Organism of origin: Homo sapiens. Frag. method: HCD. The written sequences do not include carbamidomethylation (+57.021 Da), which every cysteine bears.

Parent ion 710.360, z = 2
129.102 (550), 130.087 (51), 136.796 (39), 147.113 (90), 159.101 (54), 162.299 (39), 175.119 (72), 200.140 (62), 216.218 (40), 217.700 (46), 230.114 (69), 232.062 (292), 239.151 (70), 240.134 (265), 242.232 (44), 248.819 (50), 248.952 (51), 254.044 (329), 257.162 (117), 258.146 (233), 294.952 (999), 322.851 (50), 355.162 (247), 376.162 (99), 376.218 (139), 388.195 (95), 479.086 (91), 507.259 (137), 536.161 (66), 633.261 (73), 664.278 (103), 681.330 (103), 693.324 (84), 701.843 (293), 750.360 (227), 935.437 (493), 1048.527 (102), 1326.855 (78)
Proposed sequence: KENLGQGWMTQK (good, 90%)
Formula: C61H98N18O19S; Share of listed intensity explained: 49%; Backbone bonds with an ion: 7 of 11; From protein: Epoxide hydrolase 1 (EPHX1, P07099); Protein positions: 375-386; Protein's organism: Homo sapiens; Neutral mass: 1418.705 Da; Order taken from the database: K1-E2, G5-Q6, G7-W8, T10-Q11
Assignments:
  147.113 y1
  376.218 y3
  507.259 y4
  750.360 y6
  935.437 y8
  1048.527 y9
  258.146 b2
  129.102 y1-18
  130.087 y1-17
  257.162 y2-18
  240.134 b2-18
  355.162 b3-17
  701.843 parent-17^2+